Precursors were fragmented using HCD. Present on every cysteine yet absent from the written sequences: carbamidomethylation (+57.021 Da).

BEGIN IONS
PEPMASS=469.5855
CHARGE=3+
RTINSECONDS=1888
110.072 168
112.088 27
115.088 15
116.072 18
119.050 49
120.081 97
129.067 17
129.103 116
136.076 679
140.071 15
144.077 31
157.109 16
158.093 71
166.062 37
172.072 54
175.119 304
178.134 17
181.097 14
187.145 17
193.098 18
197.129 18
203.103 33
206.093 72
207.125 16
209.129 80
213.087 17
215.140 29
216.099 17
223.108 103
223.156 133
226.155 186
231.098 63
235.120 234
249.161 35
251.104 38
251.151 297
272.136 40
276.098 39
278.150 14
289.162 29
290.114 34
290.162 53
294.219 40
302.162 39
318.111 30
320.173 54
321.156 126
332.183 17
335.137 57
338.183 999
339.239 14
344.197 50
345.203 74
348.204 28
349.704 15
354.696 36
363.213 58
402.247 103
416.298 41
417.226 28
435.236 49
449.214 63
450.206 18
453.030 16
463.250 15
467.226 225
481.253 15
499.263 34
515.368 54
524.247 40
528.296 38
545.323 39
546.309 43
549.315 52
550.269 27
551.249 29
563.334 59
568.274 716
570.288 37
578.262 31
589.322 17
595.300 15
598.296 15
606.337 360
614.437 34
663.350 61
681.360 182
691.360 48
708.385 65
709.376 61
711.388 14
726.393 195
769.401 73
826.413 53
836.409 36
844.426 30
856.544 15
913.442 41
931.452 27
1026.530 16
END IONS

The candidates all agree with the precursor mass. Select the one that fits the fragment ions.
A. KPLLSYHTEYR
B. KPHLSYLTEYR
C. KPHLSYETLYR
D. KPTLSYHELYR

B

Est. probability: 0.99
Fragment matches: 110.072 is H immonium, 112.088 is R-NH3 immonium, 136.076 is Y immonium, 157.109 is y1-H2O+, 158.093 is y1-NH3+, 175.119 is y1+, 187.145 is internal LT-CO, 197.129 is internal LT-H2O, 203.103 is internal TE-CO, 207.125 is internal PH-CO, 209.129 is b2-NH3+, 213.087 is internal TE-H2O, 215.140 is internal LT, 223.108 is internal SY-CO, 223.156 is internal HL-CO, 226.155 is b2+, 231.098 is internal TE, 235.120 is internal PH, 251.104 is internal SY, 251.151 is internal HL, 320.173 is y2-H2O+, 321.156 is y2-NH3+, 338.183 is y2+, 345.203 is b3-H2O+, 348.204 is internal PHL, 354.696 is b6-H2O++, 363.213 is b3+, 435.236 is internal PHLS, 449.214 is y3-H2O+, 467.226 is y3+, 545.323 is b5-H2O+, 546.309 is b5-NH3+, 550.269 is y4-H2O+, 551.249 is y4-NH3+, 563.334 is b5+, 568.274 is y4+, 598.296 is internal PHLSY, 663.350 is y5-H2O+, 681.360 is y5+, 708.385 is b6-H2O+, 709.376 is b6-NH3+, 711.388 is internal PHLSYL, 726.393 is b6+, 826.413 is y6-H2O+, 844.426 is y6+, 913.442 is y7-H2O+, 931.452 is y7+, 1026.530 is y8-H2O+